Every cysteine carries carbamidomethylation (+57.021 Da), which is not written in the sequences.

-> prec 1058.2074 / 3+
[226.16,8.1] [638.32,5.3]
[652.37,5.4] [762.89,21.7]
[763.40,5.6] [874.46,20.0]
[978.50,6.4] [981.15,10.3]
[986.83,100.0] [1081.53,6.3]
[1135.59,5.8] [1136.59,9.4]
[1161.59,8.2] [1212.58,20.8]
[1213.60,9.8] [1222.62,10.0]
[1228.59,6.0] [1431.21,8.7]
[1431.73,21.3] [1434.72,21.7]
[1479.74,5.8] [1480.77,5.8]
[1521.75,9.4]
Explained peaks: y6 = 652.37; y11 = 1135.59; y12 +S = 1222.62; y14 +PD = 1434.72; y15 +S = 1521.75; y28^2 = 1431.21; y29^2 +P = 1479.74; y29^3 = 986.83; y28^2 iso1 = 1431.73
Peptide: LTPPASGEVPKDYAPKSPDSPGTLDATYGLK [possible]

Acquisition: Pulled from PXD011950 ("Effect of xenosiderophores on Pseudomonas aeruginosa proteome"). In terms of species, the sample is from Pseudomonas aeruginosa PAO1. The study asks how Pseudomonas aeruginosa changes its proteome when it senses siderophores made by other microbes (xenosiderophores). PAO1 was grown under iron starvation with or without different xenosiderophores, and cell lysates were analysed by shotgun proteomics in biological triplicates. Proteolytic enzyme: trypsin. MS instrument: Q Exactive.